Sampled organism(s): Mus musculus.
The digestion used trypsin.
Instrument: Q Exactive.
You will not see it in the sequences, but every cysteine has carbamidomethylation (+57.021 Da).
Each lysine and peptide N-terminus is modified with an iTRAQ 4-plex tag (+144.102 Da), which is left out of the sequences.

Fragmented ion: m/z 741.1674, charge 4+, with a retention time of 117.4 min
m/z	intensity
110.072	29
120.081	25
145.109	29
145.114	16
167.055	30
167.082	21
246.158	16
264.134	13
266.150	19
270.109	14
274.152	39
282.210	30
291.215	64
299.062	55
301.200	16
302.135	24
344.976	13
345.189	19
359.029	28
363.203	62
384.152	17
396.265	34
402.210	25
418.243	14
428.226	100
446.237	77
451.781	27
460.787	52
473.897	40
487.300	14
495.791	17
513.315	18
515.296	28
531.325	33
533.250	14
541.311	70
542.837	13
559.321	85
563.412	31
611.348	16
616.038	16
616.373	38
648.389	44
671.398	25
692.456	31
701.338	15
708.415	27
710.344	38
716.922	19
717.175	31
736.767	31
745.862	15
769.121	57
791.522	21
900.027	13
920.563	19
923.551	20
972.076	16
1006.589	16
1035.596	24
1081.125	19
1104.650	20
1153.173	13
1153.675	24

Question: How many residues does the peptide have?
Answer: Length: 22 residues.

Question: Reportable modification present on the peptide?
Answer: Yes. Modification list: phosphorylation on S8.

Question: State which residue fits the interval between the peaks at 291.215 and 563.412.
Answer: Gap 272.197: lysine (K) with an iTRAQ 4-plex tag, residue mass 272.197.

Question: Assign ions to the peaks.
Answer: 428.226 b3-H2O | 559.321 b4 | 446.237 b3 | 541.311 b4-H2O | 291.215 y1 | 460.787 y5++ | 648.389 y14+++ | 274.152 b1 | 396.265 y4++ | 531.325 a4 | 692.456 y3 | 563.412 y2 | 282.210 y2++ | 145.109 whole tag | 451.781 y5-H2O++ | 1153.675 y18-H3PO4++ M+1 | 302.135 internal SVD | 1035.596 y6 | 791.522 y4 | 923.551 y13++ | 1104.650 y17-H3PO4++ | 345.189 b2 | 920.563 y5 | 972.076 y14++ | 1006.589 y15-H3PO4++ | 611.348 y8++ | 616.038 y13+++ | 246.158 a1 | 418.243 a3 | 1153.173 y18-H3PO4++

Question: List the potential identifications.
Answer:
1. EATLPPVS(ph)PPKAALSVDEVEKK, firm

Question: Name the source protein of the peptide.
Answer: Eukaryotic translation initiation factor 4 gamma 1 (Eif4g1, Q6NZJ6), residues 1224 to 1245.

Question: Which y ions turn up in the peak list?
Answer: y1, y2, y3, y4, y5, y6, y8, y13 and y14.

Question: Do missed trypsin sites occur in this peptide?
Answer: 2 missed: after K11 and K21.